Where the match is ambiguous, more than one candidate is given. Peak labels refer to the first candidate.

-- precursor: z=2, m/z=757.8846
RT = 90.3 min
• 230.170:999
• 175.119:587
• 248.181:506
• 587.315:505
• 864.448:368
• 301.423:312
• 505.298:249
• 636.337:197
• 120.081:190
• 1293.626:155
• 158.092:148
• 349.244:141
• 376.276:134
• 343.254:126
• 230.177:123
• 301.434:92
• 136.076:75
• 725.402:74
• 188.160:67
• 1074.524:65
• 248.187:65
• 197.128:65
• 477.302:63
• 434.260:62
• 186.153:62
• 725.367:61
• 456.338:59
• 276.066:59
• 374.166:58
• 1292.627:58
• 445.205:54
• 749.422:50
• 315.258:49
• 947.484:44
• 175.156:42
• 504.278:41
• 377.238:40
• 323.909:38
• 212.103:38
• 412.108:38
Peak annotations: {"175.119": "y1", "504.278": "y4", "377.238": "b1", "434.260": "b2", "505.298": "b3", "636.337": "b4", "749.422": "b5", "864.448": "b6", "158.092": "y1-NH3", "374.166": "y3-NH3", "587.315": "y5-CH4SO", "1074.524": "y10-CH4SO", "947.484": "b7-CH4SO", "349.244": "a1", "477.302": "a3", "120.081": "imm F", "230.170": "tag ion"}
Top candidate: [TMT6plex]-FGAMLDM[Oxidation]LTDR
Match confidence: almost certain, 99%
PTMs: a TMT 6/10/11-plex tag on the N-terminus and oxidation on M7; Elemental formula: C62[13C]4H108N15[15N]O20S2; Theoretical neutral mass: 1513.7472 Da; Intensity explained: 62%; Backbone bonds with an ion: 8 of 10; Taxon: Mus musculus; Residues the ladder does not order: L8-D10

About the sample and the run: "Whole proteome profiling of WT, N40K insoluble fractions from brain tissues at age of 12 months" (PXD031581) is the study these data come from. The specimen is from Mus musculus. Conditions of this sample: run type: fraction series; material: hippocampus; time: 12 months of age; extract: RIPA-insoluble fraction (8 M urea, 2% SDS); tmt mix: wild type and N40K transgenic; fraction: 33. Digestion enzyme: trypsin. Instrument: Q Exactive HF, HCD.